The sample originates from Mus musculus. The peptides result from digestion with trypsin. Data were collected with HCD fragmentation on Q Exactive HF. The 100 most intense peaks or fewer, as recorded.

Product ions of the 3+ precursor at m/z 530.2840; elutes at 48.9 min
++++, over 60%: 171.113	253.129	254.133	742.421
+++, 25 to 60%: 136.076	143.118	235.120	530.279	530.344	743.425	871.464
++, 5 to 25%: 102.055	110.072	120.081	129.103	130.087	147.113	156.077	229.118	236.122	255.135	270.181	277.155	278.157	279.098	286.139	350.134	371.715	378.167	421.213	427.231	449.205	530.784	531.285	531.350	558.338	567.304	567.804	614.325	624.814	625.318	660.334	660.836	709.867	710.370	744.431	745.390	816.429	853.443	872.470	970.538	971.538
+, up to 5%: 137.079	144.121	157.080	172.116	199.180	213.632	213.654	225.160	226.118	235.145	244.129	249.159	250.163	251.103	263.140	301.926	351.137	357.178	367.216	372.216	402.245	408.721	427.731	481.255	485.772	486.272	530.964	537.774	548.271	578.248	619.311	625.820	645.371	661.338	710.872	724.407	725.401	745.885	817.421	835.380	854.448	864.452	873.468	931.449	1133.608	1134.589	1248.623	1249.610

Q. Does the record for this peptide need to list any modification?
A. No modification to report.

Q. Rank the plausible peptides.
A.
- VAVADYVEPSPRGTK [99%]

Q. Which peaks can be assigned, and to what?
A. 102.055 immonium E, 129.103 y1-H2O, 130.087 y1-NH3, 136.076 immonium Y, 137.079 immonium Y isotope, 143.118 a2, 144.121 a2 isotope, 147.113 y1, 171.113 b2, 172.116 b2 isotope, 229.118 int VE, 235.145 int YV-CO, 251.103 int DY-CO, 263.140 int YV, 270.181 b3, 279.098 int DY, 286.139 int VAD, 350.134 int ADY, 351.137 int ADY isotope, 357.178 int AVAD, 371.715 y7++, 372.216 y7++ isotope, 378.167 int DYV, 427.231 y8-H2O++, 427.731 y8-H2O++ isotope, 449.205 int VADY, 485.772 y9++, 486.272 y9++ isotope, 530.279 prec+++, 558.338 y5, 567.304 y10++, 567.804 y10++ isotope, 619.311 b6, 624.814 y11++, 625.318 y11++ isotope, 625.820 y11++ 2nd isotope, 645.371 y6, 660.334 y12++, 660.836 y12++ isotope, 661.338 y12++ 2nd isotope, 709.867 y13++, 710.370 y13++ isotope, 710.872 y13++ 2nd isotope, 724.407 y7-H2O, 725.401 y7-NH3, 742.421 y7, 743.425 y7 isotope, 744.431 y7 2nd isotope, 745.390 y14++, 745.885 y14++ isotope, 853.443 y8-H2O, 854.448 y8-H2O isotope, 871.464 y8, 872.470 y8 isotope, 873.468 y8 2nd isotope, 970.538 y9, 971.538 y9 isotope, 1133.608 y10, 1248.623 y11

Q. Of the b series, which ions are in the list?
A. b2, b3 and b6.

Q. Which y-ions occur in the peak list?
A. y1, y5, y6, y7, y8, y9, y10, y11, y12, y13 and y14.